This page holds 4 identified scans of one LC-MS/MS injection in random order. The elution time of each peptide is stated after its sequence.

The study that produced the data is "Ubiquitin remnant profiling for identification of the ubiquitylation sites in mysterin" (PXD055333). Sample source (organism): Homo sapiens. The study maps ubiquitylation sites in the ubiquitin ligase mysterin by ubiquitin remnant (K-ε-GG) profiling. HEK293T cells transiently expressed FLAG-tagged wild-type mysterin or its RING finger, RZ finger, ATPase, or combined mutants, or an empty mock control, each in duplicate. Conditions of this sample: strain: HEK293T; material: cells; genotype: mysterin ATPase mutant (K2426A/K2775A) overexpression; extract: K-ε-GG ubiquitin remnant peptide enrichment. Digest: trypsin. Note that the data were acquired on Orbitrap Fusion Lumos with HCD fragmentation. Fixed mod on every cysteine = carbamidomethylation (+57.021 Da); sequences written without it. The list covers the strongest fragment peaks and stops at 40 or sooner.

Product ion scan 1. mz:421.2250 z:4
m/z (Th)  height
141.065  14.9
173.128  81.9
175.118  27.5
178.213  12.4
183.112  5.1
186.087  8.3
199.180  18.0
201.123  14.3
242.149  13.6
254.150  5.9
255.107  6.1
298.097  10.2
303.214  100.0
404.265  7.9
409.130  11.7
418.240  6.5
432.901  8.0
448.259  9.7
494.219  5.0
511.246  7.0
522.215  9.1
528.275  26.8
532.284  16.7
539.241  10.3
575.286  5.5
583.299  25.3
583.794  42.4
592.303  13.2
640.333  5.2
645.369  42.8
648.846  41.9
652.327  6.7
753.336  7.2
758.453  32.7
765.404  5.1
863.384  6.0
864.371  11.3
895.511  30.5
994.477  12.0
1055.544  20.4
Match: GGASIIQCHILNDKR
Confidence: 99%
Peaks accounted for: 175.118 -> y1, 303.214 -> y2, 418.240 -> y3, 532.284 -> y4, 645.369 -> y5, 758.453 -> y6, 895.511 -> y7, 448.259 -> y7^2, 1055.544 -> y8, 528.275 -> y8^2, 592.303 -> y9^2, 648.846 -> y10^2, 432.901 -> y10^3, 186.087 -> b3, 583.299 -> y9-H2O^2, 583.794 -> y9-NH3^2, 640.333 -> y10-NH3^2, 255.107 -> b4-H2O, 173.128 -> internal SI-CO, 183.112 -> internal SI-H2O, 201.123 -> internal SI, 242.149 -> internal IQ, 298.097 -> internal CH, 539.241 -> internal IQCH
Eluted at 51.1 min

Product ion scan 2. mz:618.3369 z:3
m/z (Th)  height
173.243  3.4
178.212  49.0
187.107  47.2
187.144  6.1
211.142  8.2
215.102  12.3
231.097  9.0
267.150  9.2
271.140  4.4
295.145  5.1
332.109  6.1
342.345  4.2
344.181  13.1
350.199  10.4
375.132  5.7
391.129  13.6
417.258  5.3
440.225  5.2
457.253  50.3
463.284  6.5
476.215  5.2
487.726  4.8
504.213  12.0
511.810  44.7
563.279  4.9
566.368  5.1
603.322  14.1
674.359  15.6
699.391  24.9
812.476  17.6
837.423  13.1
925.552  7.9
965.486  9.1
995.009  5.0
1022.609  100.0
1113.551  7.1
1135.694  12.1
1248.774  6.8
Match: DVCTELLPLIK(gg)PQGR
Confidence: 99%
Peaks accounted for: 457.253 -> y4, 699.391 -> y5, 350.199 -> y5^2, 812.476 -> y6, 925.552 -> y7, 463.284 -> y7^2, 1022.609 -> y8, 511.810 -> y8^2, 1135.694 -> y9, 1248.774 -> y10, 215.102 -> b2, 375.132 -> b3, 440.225 -> y4-NH3, 187.107 -> a2, 211.142 -> internal LP, 231.097 -> internal TE, 344.181 -> internal TEL, 391.129 -> internal CTE, 504.213 -> internal CTEL, 566.368 -> internal PLIK(gg)
Eluted at 80.5 min

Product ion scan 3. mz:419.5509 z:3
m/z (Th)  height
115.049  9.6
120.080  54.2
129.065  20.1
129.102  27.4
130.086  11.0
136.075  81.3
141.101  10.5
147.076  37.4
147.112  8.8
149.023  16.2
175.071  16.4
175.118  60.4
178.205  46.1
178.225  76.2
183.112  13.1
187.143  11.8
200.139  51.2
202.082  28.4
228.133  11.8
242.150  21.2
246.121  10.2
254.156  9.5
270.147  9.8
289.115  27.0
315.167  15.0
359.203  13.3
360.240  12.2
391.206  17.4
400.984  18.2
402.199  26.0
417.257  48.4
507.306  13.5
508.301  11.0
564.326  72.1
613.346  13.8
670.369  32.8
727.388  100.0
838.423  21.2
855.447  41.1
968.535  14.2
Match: SSNLQYFK(gg)R
Confidence: 99%
Peaks accounted for: 175.118 -> y1, 417.257 -> y2, 564.326 -> y3, 727.388 -> y4, 855.447 -> y5, 968.535 -> y6, 175.071 -> b2, 289.115 -> b3, 402.199 -> b4, 838.423 -> y5-NH3, 147.076 -> a2, 200.139 -> internal NL-CO, 202.082 -> internal SN, 228.133 -> internal NL, 242.150 -> internal LQ, 315.167 -> internal SNL, 120.080 -> Imm-F, 136.075 -> Imm-Y
Eluted at 44.1 min

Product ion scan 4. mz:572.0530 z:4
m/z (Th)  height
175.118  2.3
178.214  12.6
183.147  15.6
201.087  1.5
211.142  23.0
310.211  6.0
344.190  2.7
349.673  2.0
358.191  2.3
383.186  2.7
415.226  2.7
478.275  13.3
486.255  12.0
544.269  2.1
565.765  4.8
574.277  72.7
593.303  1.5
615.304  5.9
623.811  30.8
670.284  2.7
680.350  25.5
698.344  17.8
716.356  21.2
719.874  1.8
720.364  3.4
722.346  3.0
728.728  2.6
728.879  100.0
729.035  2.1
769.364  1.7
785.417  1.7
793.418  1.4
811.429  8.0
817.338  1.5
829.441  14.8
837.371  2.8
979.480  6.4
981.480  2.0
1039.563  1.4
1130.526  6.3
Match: TK(gg)AEATIPLVPGRDEDFVGR
Confidence: 99%
Peaks accounted for: 175.118 -> y1, 478.275 -> y4, 593.303 -> y5, 722.346 -> y6, 837.371 -> y7, 574.277 -> y10^2, 383.186 -> y10^3, 623.811 -> y11^2, 680.350 -> y12^2, 728.879 -> y13^2, 486.255 -> y13^3, 785.417 -> y14^2, 344.190 -> b2, 415.226 -> b3, 544.269 -> b4, 615.304 -> b5, 716.356 -> b6, 829.441 -> b7, 1039.563 -> b9, 1130.526 -> y10-NH3, 565.765 -> y10-NH3^2, 719.874 -> y13-H2O^2, 720.364 -> y13-NH3^2, 698.344 -> b6-H2O, 349.673 -> b6-H2O^2, 811.429 -> b7-H2O, 183.147 -> internal IP-CO, 201.087 -> internal AE, 211.142 -> internal IP, 310.211 -> internal PLV
Eluted at 65.2 min